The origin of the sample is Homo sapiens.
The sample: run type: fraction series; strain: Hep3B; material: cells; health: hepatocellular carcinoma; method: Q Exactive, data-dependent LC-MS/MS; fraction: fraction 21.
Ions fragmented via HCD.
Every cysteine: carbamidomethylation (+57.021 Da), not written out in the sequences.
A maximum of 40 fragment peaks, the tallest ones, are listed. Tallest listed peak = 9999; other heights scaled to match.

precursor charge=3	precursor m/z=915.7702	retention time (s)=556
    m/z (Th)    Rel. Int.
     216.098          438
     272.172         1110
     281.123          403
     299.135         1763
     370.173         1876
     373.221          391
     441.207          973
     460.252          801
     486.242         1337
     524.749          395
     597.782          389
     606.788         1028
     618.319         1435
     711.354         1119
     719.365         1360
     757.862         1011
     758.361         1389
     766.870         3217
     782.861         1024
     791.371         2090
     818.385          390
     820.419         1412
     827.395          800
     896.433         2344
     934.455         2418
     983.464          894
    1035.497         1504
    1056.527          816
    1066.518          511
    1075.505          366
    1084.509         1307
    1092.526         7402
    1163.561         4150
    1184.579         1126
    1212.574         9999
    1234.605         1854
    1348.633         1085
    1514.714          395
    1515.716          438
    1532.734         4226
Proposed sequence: SQNRPQGQSTQPSNAAGTNTTSASTPR via the M+1 peak [0.90]
Modifications: none | Explained intensity: 96% | Cleavages seen: 19 of 26 | Measured neutral mass: 2744.289 Da (M+1 peak) | Residues whose order the peaks leave open: S1-Q2, N3-R4, P5-Q6, G7-Q8, P12-S13, S22-A23, P26-R27
Peak annotations:
* 216.098 = b2
* 272.172 = y2
* 281.123 = int(PSN-H2O)
* 299.135 = int(PSN)
* 370.173 = int(PSNA)
* 373.221 = y3
* 441.207 = int(PSNAA)
* 460.252 = y4
* 486.242 = b4
* 597.782 = b11-H2O²⁺
* 606.788 = b11²⁺
* 618.319 = y6
* 711.354 = b6
* 719.365 = y7
* 757.862 = y16-H2O²⁺
* 758.361 = y16-NH3²⁺
* 766.870 = y16²⁺
* 782.861 = b15-NH3²⁺
* 791.371 = b15²⁺
* 818.385 = b16-NH3²⁺
* 820.419 = y8
* 896.433 = b8
* 934.455 = y9
* 983.464 = b9
* 1035.497 = y10
* 1075.505 = y11-NH3
* 1084.509 = b10
* 1092.526 = y11
* 1163.561 = y12
* 1184.579 = a11
* 1212.574 = b11
* 1234.605 = y13
* 1348.633 = y14
* 1514.714 = y16-H2O
* 1515.716 = y16-NH3
* 1532.734 = y16